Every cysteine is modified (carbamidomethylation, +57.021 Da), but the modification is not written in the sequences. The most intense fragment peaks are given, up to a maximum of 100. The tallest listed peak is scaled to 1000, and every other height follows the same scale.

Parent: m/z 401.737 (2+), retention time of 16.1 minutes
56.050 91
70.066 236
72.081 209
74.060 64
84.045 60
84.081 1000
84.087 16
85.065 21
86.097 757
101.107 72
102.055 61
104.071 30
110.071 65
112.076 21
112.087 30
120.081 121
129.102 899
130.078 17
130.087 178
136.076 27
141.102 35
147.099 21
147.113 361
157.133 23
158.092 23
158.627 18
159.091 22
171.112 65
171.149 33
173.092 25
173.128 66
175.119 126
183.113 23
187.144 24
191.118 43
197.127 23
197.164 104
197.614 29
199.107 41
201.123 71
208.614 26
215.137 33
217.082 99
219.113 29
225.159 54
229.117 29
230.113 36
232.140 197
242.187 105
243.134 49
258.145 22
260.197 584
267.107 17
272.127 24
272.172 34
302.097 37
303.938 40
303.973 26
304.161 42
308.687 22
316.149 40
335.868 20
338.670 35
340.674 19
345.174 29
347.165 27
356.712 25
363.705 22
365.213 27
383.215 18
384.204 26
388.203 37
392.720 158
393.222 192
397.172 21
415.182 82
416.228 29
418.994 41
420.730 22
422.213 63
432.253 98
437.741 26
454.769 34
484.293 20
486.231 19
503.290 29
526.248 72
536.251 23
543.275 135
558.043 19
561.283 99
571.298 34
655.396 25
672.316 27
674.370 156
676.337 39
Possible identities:
1. KLEGDLK	low
2. KLEGDIK	low
The sequence fits with Ile and with Leu.
Measured neutral mass: 801.459 Da
Assigned peaks, assuming the first:
* 147.11 = y1
* 260.20 = y2
* 432.25 = y4
* 561.28 = y5
* 674.37 = y6
* 242.19 = b2
* 543.28 = b5
* 129.10 = y1-H2O
* 130.09 = y1-NH3
* 225.16 = b2-NH3
* 526.25 = b5-NH3
* 101.11 = a1
* 393.22 = precursor-NH3²⁺
* 302.10 = internal-EGD
* 415.18 = internal-LEGD
* 84.05 = immonium E-H2O
* 84.08 = immonium K-NH3
* 86.10 = immonium L/I
* 102.06 = immonium E

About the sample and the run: Origin (species): Mus musculus. Peptides were produced with trypsin as the protease. Mass spectrometer Q Exactive HF, fragmentation HCD.